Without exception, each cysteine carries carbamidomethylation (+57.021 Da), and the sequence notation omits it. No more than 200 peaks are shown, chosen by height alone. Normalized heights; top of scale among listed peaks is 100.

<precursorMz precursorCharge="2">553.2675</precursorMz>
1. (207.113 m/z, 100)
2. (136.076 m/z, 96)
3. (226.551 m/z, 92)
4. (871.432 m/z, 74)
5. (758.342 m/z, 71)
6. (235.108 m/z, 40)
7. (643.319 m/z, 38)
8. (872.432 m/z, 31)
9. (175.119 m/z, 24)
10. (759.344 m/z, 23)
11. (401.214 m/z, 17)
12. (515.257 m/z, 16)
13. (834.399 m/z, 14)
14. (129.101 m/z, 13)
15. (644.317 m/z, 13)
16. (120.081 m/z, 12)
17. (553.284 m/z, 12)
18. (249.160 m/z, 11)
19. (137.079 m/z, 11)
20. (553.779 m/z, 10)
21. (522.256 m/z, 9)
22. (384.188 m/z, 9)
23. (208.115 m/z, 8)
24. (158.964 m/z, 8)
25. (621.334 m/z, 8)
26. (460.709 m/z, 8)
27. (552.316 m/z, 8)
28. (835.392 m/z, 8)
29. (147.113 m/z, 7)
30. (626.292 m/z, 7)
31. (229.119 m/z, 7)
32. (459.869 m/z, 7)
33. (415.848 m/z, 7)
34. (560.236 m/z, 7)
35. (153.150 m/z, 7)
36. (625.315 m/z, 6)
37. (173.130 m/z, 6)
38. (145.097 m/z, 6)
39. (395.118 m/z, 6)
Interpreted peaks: y1+ 175.119 | y3+ 401.214 | y4+ 515.257 | y5+ 643.319 | y6+ 758.342 | y7+ 871.432 | b2+ 235.108 | y3-NH3+ 384.188 | y5-H2O+ 625.315 | y5-NH3+ 626.292 | a2+ 207.113 | LD internal 229.119 | immonium Y 136.076 | immonium Y isotope 137.079 | a2+ isotope 208.115 | y5+ isotope 644.317 | y6+ isotope 759.344 | y7+ isotope 872.432
Assignment: AYLDQNPER
ID confidence: confident, 99%
Elemental formula: C47H72N14O17
Calculated monoisotopic mass: 1104.5200 Da
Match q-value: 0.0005
Residues whose order the peaks leave open: A1-Y2, P7-E8

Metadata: Taxon: Fomitopsis pinicola. Enzyme used for proteolysis: trypsin. The mass spectrometer was Orbitrap Exploris 480.